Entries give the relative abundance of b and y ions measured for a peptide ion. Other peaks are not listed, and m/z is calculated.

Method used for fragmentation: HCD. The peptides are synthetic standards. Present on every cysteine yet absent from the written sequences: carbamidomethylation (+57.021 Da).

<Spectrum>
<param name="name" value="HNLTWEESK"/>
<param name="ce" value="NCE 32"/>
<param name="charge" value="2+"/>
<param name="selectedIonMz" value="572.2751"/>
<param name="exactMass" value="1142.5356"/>
<moz>147.113 234.145 252.109 363.187 365.193 391.185 466.241 492.230 652.320 678.309 779.357 781.363 892.441 910.405 997.437 1006.484</moz>
<ab>34 93 98 27 22 3 18 22 17 27 43 31 68 28 11 100</ab>
<label>"y(1)" "y(2)" "b(2)" "y(3)" "b(3)" "b(6)²⁺" "b(4)" "y(4)" "b(5)" "y(5)" "y(6)" "b(6)" "y(7)" "b(7)" "b(8)" "y(8)"</label>
</Spectrum>

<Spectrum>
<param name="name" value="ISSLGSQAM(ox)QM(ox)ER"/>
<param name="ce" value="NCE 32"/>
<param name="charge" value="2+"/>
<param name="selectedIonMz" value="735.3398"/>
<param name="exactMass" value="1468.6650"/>
<moz>175.119 201.123 288.155 304.162 451.197 579.255 591.766 726.291 797.328 925.387 1012.419 1069.440 1269.556</moz>
<ab>25 27 18 18 18 20 15 29 46 18 40 100 21</ab>
<label>"y(1)" "b(2)" "b(3)" "y(2)" "y(3)" "y(4)" "y(10)²⁺" "y(5)" "y(6)" "y(7)" "y(8)" "y(9)" "y(11)"</label>
</Spectrum>

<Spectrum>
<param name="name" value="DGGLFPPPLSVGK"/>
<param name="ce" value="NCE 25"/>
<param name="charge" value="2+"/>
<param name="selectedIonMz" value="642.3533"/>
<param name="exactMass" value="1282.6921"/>
<moz>230.077 343.161 397.742 471.276 490.230 587.282 600.372 697.424 794.477 941.545</moz>
<ab>16 27 9 7 16 1 1 8 100 25</ab>
<label>"b(3)" "b(4)" "y(8)²⁺" "y(9)²⁺" "b(5)" "b(6)" "y(6)" "y(7)" "y(8)" "y(9)"</label>
</Spectrum>

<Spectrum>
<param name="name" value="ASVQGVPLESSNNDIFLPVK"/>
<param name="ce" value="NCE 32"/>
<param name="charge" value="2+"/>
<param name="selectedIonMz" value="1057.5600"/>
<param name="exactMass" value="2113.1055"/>
<moz>147.113 159.076 246.181 258.145 343.234 386.203 443.225 456.318 542.293 603.386 716.471 786.917 831.497 945.540 1059.583 1146.615 1233.647 1362.690 1475.774 1572.827 1671.895 1728.917</moz>
<ab>9 3 2 4 50 3 22 17 9 14 11 10 5 3 3 6 17 11 5 100 2 6</ab>
<label>"y(1)" "b(2)" "y(2)" "b(3)" "y(3)" "b(4)" "b(5)" "y(4)" "b(6)" "y(5)" "y(6)" "y(14)²⁺" "y(7)" "y(8)" "y(9)" "y(10)" "y(11)" "y(12)" "y(13)" "y(14)" "y(15)" "y(16)"</label>
</Spectrum>

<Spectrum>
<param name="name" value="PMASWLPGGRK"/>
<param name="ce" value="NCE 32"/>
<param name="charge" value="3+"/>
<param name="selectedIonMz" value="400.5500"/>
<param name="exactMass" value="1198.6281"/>
<moz>147.113 229.101 257.658 300.138 360.235 387.170 417.257 514.310 573.249 627.394</moz>
<ab>2 16 41 20 2 14 32 100 6 3</ab>
<label>"y(1)" "b(2)" "y(5)²⁺" "b(3)" "y(3)" "b(4)" "y(4)" "y(5)" "b(5)" "y(6)"</label>
</Spectrum>

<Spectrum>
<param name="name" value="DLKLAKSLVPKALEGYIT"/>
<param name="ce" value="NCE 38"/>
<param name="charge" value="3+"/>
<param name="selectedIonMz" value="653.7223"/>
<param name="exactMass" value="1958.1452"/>
<moz>120.066 229.118 233.150 357.213 378.734 435.276 470.297 484.811 541.334 632.903 669.429 689.445 756.461 782.477 864.009 869.545 968.614 991.546 1065.667</moz>
<ab>100 15 41 20 3 3 50 4 40 6 12 3 8 6 4 12 53 5 2</ab>
<label>"y(1)" "b(2)" "y(2)" "b(3)" "b(7)²⁺" "b(8)²⁺" "b(4)" "b(9)²⁺" "b(5)" "b(12)²⁺" "b(6)" "b(13)²⁺" "b(7)" "b(15)²⁺" "b(16)²⁺" "b(8)" "b(9)" "y(9)" "b(10)"</label>
</Spectrum>

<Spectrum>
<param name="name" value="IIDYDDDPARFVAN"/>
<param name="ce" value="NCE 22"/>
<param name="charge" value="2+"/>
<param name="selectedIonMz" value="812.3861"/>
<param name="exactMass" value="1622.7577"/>
<moz>133.061 204.098 227.175 303.166 342.202 450.235 505.266 587.772 606.336 620.293 641.789 661.307 677.373 699.302 710.841 735.320 746.359 755.844 774.426 850.346 889.453 1004.480 1018.436 1119.506 1174.537 1282.570 1321.606 1397.597 1420.674 1491.711 1510.681</moz>
<ab>36 100 72 11 54 17 10 22 10 14 4 85 3 8 54 9 60 7 59 25 15 19 3 30 20 19 19 61 49 11 3</ab>
<label>"y(1)" "y(2)" "b(2)" "y(3)" "b(3)" "y(4)" "b(4)" "b(10)²⁺" "y(5)" "b(5)" "y(11)²⁺" "b(11)²⁺" "y(6)" "y(12)²⁺" "b(12)²⁺" "b(6)" "b(13)²⁺" "y(13)²⁺" "y(7)" "b(7)" "y(8)" "y(9)" "b(9)" "y(10)" "b(10)" "y(11)" "b(11)" "y(12)" "b(12)" "b(13)" "y(13)"</label>
</Spectrum>

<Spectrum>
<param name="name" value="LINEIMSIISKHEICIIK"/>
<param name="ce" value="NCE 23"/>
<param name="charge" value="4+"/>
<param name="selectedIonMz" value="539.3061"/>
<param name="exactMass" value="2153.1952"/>
<moz>147.113 227.175 341.218 414.241 451.936 470.261 480.946 524.626 562.321 564.316 583.345 605.335 620.858 621.860 632.342 643.350 677.400 681.044 714.385 720.916 786.436 801.417 842.978 907.499 912.497</moz>
<ab>2 16 2 2 2 7 4 5 2 6 8 4 19 4 1 100 5 19 2 27 17 1 14 2 3</ab>
<label>"y(1)" "b(2)" "b(3)" "y(10)³⁺" "y(11)³⁺" "b(4)" "y(12)³⁺" "y(13)³⁺" "y(14)³⁺" "y(9)²⁺" "b(5)" "y(15)³⁺" "y(10)²⁺" "b(11)²⁺" "b(16)³⁺" "y(16)³⁺" "y(11)²⁺" "y(17)³⁺" "b(6)" "y(12)²⁺" "y(13)²⁺" "b(7)" "y(14)²⁺" "y(15)²⁺" "y(7)"</label>
</Spectrum>

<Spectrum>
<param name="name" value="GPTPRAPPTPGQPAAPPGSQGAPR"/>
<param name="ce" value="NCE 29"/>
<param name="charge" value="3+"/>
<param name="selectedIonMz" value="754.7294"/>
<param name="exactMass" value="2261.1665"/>
<moz>155.081 172.108 255.145 256.129 272.172 385.201 400.230 433.728 438.240 469.246 509.283 515.277 553.291 579.307 580.320 615.321 627.833 663.352 672.342 677.373 694.357 698.870 769.395 774.426 841.934 866.448 875.473 937.485 1004.030 1008.522 1029.548 1105.575 1157.606 1325.696 1396.733</moz>
<ab>3 8 4 2 2 6 2 79 2 5 1 3 22 17 7 1 5 10 3 2 4 14 20 1 1 100 41 17 2 8 7 48 36 2 9</ab>
<label>"b(2)" "y(3)²⁺" "b(5)²⁺" "b(3)" "y(2)" "y(8)²⁺" "y(4)" "y(9)²⁺" "b(9)²⁺" "y(10)²⁺" "b(5)" "b(11)²⁺" "y(12)²⁺" "b(12)²⁺" "b(6)" "y(6)" "b(13)²⁺" "b(14)²⁺" "y(7)" "b(7)" "y(15)²⁺" "b(15)²⁺" "y(8)" "b(8)" "y(18)²⁺" "y(9)" "b(9)" "y(10)" "y(21)²⁺" "y(11)" "b(11)" "y(12)" "b(12)" "b(14)" "b(15)"</label>
</Spectrum>

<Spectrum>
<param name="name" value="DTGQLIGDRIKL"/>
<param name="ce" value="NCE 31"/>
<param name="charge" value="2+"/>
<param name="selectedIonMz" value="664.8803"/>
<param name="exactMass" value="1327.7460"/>
<moz>132.102 217.082 274.103 373.281 402.162 407.761 464.303 515.246 528.332 529.382 556.843 599.333 607.367 628.330 644.409 701.430 800.378 814.515 927.599 956.480 1055.657 1112.679</moz>
<ab>4 30 2 3 43 2 7 36 6 19 27 35 28 8 7 100 3 76 46 3 3 9</ab>
<label>"y(1)" "b(2)" "b(3)" "y(3)" "b(4)" "y(7)²⁺" "y(8)²⁺" "b(5)" "y(9)²⁺" "y(4)" "y(10)²⁺" "b(11)²⁺" "y(11)²⁺" "b(6)" "y(5)" "y(6)" "b(8)" "y(7)" "y(8)" "b(9)" "y(9)" "y(10)"</label>
</Spectrum>